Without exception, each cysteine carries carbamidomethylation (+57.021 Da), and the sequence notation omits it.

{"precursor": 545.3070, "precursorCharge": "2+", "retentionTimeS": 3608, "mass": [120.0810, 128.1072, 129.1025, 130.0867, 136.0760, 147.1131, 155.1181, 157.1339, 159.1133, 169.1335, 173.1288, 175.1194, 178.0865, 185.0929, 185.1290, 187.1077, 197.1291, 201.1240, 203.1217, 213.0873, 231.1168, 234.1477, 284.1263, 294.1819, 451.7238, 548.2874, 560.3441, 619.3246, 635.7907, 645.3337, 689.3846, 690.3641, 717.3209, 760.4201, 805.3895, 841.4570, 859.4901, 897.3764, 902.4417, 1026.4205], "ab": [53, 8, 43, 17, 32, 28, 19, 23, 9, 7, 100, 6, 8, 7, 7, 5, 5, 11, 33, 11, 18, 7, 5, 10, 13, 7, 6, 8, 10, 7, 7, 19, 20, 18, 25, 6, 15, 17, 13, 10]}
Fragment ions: 147.1131 y1, 560.3441 y5, 689.3846 y6, 760.4201 y7, 859.4901 y8, 231.1168 b2, 129.1025 y1-H2O, 130.0867 y1-NH3, 203.1217 a2
Interpretation: VMVAESVNIK (0.90)
PTMs: none | Monoisotopic mass: 1088.5900 Da | Precursor mass error: +8.7 ppm
Apparently also in the isolation window: VSPDAAEMLR, 2+, precursor 544.77. Ions: 175.1194 y1, 187.1077 b2, 548.2874 y4, 619.3246 y5, 690.3641 y6, 805.3895 y7, 902.4417 y8

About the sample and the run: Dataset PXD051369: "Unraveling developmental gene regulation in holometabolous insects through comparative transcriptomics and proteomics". The sample material stems from Bombyx mori. Sample details: material: whole animal; time: pupa, day 3 post-pupation; stage: pupa. Digestion: trypsin. Data were collected with HCD fragmentation on Orbitrap Exploris 480.